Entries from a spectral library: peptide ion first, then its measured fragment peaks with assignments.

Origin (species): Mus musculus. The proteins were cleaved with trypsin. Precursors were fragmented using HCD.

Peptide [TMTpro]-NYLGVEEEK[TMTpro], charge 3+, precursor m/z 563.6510
	120.08, 2
	136.08, 3 <Y immonium>
	157.10, 3 <internal-GV>
	168.11, 2
	195.08, 2
	213.09, 3
	221.16, 3
	229.12, 3 <internal-VE>
	230.17, 2
	231.10, 3 <internal-EE-CO>
	241.08, 8 <internal-EE-H2O>
	249.16, 4
	259.09, 5 <internal-EE>
	281.68, 4 <y2-H2O++>
	286.14, 2 <internal-GVE>
	305.21, 3 <whole tag>
	316.11, 3
	331.71, 4
	337.20, 2
	348.21, 2
	376.72, 3
	378.20, 3
	388.29, 3
	390.74, 2
	419.26, 4 <b1>
	426.25, 2
	448.25, 13
	450.32, 2
	451.32, 30 <y1>
	465.23, 3
	497.79, 3
	505.80, 4
	512.79, 4
	513.30, 5
	546.36, 3
	552.37, 2
	554.33, 4 <a2>
	554.36, 7
	554.86, 100
	565.36, 3
	580.36, 19 <y2>
	582.32, 19 <b2>
	662.42, 6
	691.39, 3 <y3-H2O>
	694.40, 2
	695.41, 14 <b3>
	709.41, 15 <y3>
	749.45, 3
	751.43, 2
	752.43, 54 <b4>
	820.44, 5 <y4-H2O>
	823.50, 4 <a5>
	838.45, 12 <y4>
	851.50, 15 <b5>
	862.49, 2
	878.49, 3
	947.59, 2
	948.59, 4
	950.60, 2
	951.60, 2
	953.60, 3
	966.50, 4
	980.54, 7 <b6>
	994.54, 2 <y6>
Conf.: 0.99

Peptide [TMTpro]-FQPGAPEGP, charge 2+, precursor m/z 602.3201
	136.08, 1
	155.08, 4 <y2-H2O>
	173.09, 47 <y2>
	173.13, 1
	175.07, 1
	185.06, 1
	199.11, 24 <internal-PE-CO>
	203.07, 2
	209.09, 1 <internal-PE-H2O>
	226.12, 3 <internal-QP>
	227.10, 51 <internal-PE>
	230.17, 2
	233.18, 2
	266.11, 2
	282.11, 1
	284.12, 37 <y3-H2O>
	290.67, 4
	298.14, 1 <internal-APE>
	300.08, 2
	300.12, 1
	302.13, 5 <y3>
	305.21, 5 <whole tag>
	312.12, 7
	318.09, 2
	339.20, 2
	367.71, 6
	381.18, 10 <y4-H2O>
	399.19, 59 <y4>
	408.26, 2
	424.29, 5 <a1>
	436.25, 19
	451.32, 10
	452.21, 2 <y5-H2O>
	452.28, 27 <b1>
	469.31, 4
	470.22, 3 <y5>
	502.18, 1
	507.27, 1
	509.24, 1 <y6-H2O>
	552.37, 17
	579.34, 1
	580.34, 72 <b2>
	609.39, 1
	617.20, 2
	620.34, 2
	624.30, 7 <y7>
	665.45, 2
	677.39, 2 <b3>
	706.42, 2 <a4>
	734.42, 34 <b4>
	735.37, 7
	760.43, 2
	777.46, 40 <a5>
	788.43, 3 <b5-NH3>
	804.45, 1
	805.45, 100 <b5>
	822.40, 2
	937.43, 2
	1003.55, 3 <a7>
	1031.55, 13 <b7>
	1052.45, 2
	1088.57, 6 <b8>
	1121.47, 4
	1139.48, 2
Conf.: 0.99

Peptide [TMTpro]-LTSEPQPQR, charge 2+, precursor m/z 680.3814
	158.09, 2 <y1-NH3>
	175.12, 21 <y1>
	198.12, 4 <internal-PQ-CO>
	226.12, 20 <internal-PQ>
	230.17, 8
	232.18, 2
	233.18, 3
	243.15, 2
	268.14, 2
	286.15, 2 <y2-NH3>
	305.21, 6 <whole tag>
	337.15, 2
	340.20, 4
	366.18, 5
	383.20, 36 <y3-NH3>
	390.30, 8 <a1>
	400.23, 14 <y3>
	418.30, 22 <b1>
	451.23, 2 <internal-PQPQ>
	519.35, 7 <b2>
	588.37, 2 <b3-H2O>
	591.29, 2
	606.38, 6 <b3>
	608.31, 9 <y5-NH3>
	625.34, 97 <y5>
	648.38, 4
	658.37, 5
	671.38, 13 <p-H2O++>
	671.82, 2
	671.87, 5 <p-NH3++>
	707.43, 11 <a4>
	717.41, 7 <b4-H2O>
	735.42, 68 <b4>
	754.38, 4 <y6>
	832.47, 2 <b5>
	841.42, 10 <y7>
	905.47, 2
	932.54, 4 <a6>
	942.46, 37 <y8>
	960.53, 35 <b6>
	1019.51, 4
	1055.55, 9
	1126.58, 2
	1127.58, 7
	1130.59, 13
	1154.59, 2
	1159.61, 2
	1180.60, 3
	1181.59, 9
	1184.61, 5
	1185.63, 7
	1186.61, 4
	1187.61, 7
	1197.62, 23
	1198.62, 80
	1199.62, 100
	1202.63, 55
	1204.64, 80
	1225.61, 2
	1226.62, 2
	1227.62, 3
	1228.62, 5
	1230.62, 4
	1231.63, 4
Conf.: 0.99

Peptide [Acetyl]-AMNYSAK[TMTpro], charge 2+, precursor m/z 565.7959
	120.08, 8
	136.08, 57 <Y immonium>
	153.10, 29
	230.08, 5
	230.17, 6
	233.18, 4
	245.10, 10 <b2>
	246.09, 23
	250.12, 10
	267.15, 7
	278.11, 5
	295.14, 13
	305.21, 8 <whole tag>
	314.12, 4
	337.15, 5
	341.20, 4
	359.14, 16 <b3>
	364.13, 4
	382.17, 10
	388.29, 6
	408.19, 6
	451.32, 100 <y1>
	453.21, 8
	461.15, 5
	491.28, 12
	522.20, 5 <b4>
	522.23, 4
	522.36, 33 <y2>
	534.36, 4
	534.80, 11
	543.32, 16
	548.30, 8
	552.37, 28
	556.82, 4
	557.31, 20
	590.35, 4
	598.39, 16
	609.39, 52 <y3>
	617.32, 5
	631.37, 8
	635.34, 8
	635.41, 7
	678.45, 26
	680.34, 7
	699.41, 7
	705.38, 7
	713.42, 10
	749.48, 14
	762.40, 16
	772.45, 13 <y4>
	795.36, 6
	805.44, 7
	829.48, 4
	833.43, 29
	836.52, 20
	864.38, 4
	886.50, 4 <y5>
	901.49, 3
	950.56, 11
	961.53, 5
	969.51, 5
	970.51, 5
	975.53, 5
	996.50, 5
Conf.: 0.98

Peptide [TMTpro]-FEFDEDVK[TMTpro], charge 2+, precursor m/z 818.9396
	120.08, 17 <F immonium>
	124.08, 14
	136.08, 7
	140.11, 15
	142.10, 100
	165.10, 14
	208.11, 9
	210.16, 15
	225.13, 70
	230.17, 23
	232.18, 10
	253.13, 56
	254.15, 9
	264.17, 15
	282.14, 10
	292.17, 25
	305.21, 21 <whole tag>
	451.32, 98 <y1>
	452.28, 23 <b1>
	550.39, 37 <y2>
	564.40, 9
	580.36, 21
	581.32, 16 <b2>
	663.40, 12
	665.45, 14
	725.31, 9
	726.31, 14
	728.40, 26 <b3>
	748.40, 12
	764.45, 25
	780.40, 11
	794.46, 30 <y4>
	809.93, 10 <p-H2O++>
	828.44, 21
	830.45, 26
	843.42, 43 <b4>
	873.38, 8
	878.54, 12
	909.48, 16 <y5>
	943.53, 11
	972.46, 21 <b5>
	1056.56, 22 <y6>
	1087.49, 59 <b6>
	1171.61, 8
	1172.60, 12
	1185.59, 14 <y7>
	1186.56, 20 <b7>
	1221.69, 13
	1285.68, 15
	1319.76, 23
	1320.76, 32
	1332.66, 10
	1383.75, 18
	1384.76, 72
	1399.75, 16
	1404.70, 8
	1407.71, 16
	1458.72, 8
	1474.74, 21
	1475.74, 64
	1476.74, 66
	1479.75, 24
	1480.75, 39
	1481.75, 62
Conf.: 0.99